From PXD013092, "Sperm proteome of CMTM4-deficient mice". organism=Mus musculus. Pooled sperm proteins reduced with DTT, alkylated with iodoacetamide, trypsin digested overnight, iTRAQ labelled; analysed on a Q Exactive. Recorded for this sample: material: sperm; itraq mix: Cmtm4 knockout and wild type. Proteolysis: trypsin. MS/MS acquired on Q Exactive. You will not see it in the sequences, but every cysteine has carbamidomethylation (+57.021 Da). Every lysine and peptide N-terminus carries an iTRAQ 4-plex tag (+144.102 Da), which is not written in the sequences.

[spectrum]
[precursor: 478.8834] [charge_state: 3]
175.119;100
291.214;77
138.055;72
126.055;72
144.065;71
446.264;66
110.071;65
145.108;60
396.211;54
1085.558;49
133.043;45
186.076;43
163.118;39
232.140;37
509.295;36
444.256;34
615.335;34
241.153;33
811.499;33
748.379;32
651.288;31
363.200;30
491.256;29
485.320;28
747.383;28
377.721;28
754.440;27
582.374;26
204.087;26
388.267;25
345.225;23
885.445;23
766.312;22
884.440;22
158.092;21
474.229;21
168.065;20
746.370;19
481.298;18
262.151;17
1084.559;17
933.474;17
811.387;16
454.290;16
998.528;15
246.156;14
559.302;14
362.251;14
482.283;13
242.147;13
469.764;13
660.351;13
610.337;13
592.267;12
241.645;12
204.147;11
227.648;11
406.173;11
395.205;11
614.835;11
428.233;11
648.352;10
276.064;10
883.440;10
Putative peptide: HGGICDCQTSR
Assignment confidence: almost certain, 99%
Lower-ranked matches: none
Modified residues: only the fixed ones | Formula: C52[13C]3H91N20[15N]O20S2 | Precursor error: +1.5 ppm | Matched intensity: 30% | Bond coverage: 8 of 10 | Neutral mass: 1433.628 Da | Order not shown by the fragments: H1-G3
Fragment assignments: immonium H = 110.071; immonium C(cam) = 133.043; tag ion = 145.108; y1-NH3 = 158.092; y1 = 175.119; y2 = 262.151; y3 = 363.200; b3 = 396.211; y4-NH3 = 474.229; a4 = 481.298; y4 = 491.256; b4 = 509.295; y5 = 651.288; y6 = 766.312